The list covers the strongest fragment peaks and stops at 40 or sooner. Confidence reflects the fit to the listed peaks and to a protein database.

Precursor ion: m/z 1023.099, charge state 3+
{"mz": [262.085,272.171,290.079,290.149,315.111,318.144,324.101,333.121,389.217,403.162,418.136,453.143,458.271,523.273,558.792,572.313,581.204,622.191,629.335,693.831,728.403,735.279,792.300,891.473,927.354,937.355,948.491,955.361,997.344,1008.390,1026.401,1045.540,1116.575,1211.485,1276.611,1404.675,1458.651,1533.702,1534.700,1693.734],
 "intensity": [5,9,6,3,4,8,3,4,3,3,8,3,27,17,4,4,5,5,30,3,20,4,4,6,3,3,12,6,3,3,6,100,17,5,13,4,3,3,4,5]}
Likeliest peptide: C(+57.02)TAC(+57.02)ELGYAGQYC(+57.02)EQC(+57.02)APGYVGNPSVR
Certainty: near certain, 99%
Modifications: carbamidomethylation on C1, carbamidomethylation on C4, carbamidomethylation on C13 and carbamidomethylation on C16
Monoisotopic mass: 3066.2728 Da
Intensity explained: 94%
Backbone bonds with an ion: 20 of 26
Neutral mass: 3066.275 Da
Order taken from the database: C1-T2, C4-E5, G10-Q11, P24-R27
Peak labels: 262.085: b2, 290.079: internal C(+57.02)E, 315.111: b3-H2O, 318.144: internal PGY, 324.101: internal YC(+57.02), 333.121: b3, 403.162: internal C(+57.02)EL, 418.136: internal C(+57.02)EQ, 453.143: internal YC(+57.02)E, 458.271: y4, 523.273: y10++, 558.792: y11++, 572.313: y5, 581.204: internal QYC(+57.02)E, 622.191: b5, 629.335: y6, 693.831: y13-H2O++, 728.403: y7, 735.279: b6, 792.300: b7, 891.473: y8, 937.355: b8-H2O, 948.491: y9, 955.361: b8, 1008.390: b9-H2O, 1026.401: b9, 1045.540: y10, 1116.575: y11, 1211.485: b11, 1276.611: y12, 1404.675: y13, 1533.702: y14, 1534.700: y14 isotope, 1693.734: y15

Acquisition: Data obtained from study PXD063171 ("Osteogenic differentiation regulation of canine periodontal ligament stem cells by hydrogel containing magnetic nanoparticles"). Sample from Canis lupus lupus. Proteolysis was carried out with trypsin. What were the spectra measured on? Q Exactive.